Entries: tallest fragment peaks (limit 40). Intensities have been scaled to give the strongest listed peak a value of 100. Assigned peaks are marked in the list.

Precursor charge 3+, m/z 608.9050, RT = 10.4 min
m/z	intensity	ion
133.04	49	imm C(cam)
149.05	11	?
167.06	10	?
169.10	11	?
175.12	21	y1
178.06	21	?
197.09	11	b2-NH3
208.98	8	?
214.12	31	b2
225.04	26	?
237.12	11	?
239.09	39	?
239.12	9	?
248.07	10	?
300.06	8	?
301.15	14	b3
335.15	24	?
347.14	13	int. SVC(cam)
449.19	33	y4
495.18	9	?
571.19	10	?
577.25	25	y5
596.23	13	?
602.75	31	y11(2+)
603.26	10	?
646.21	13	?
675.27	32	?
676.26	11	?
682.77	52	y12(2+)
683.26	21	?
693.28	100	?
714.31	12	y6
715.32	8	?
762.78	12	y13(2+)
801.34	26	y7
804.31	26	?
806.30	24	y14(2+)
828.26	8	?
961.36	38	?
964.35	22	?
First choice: VNSC(cam)C(cam)GSVC(cam)SHQGC(cam)GR
How sure: 99%
Elemental formula: C66H109N27O26S4 | Mass error: +0.6 ppm | Matched intensity: 41% | Bond coverage: 9 of 15 | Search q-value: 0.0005 | Species: Homo sapiens | Precursor neutral mass: 1823.693 Da

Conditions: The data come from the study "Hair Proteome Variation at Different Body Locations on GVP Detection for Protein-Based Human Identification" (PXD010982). In terms of species, the sample is from Homo sapiens. Sample details: material: hair. Proteins were digested with trypsin. MS instrument: Q Exactive | fragmentation: HCD.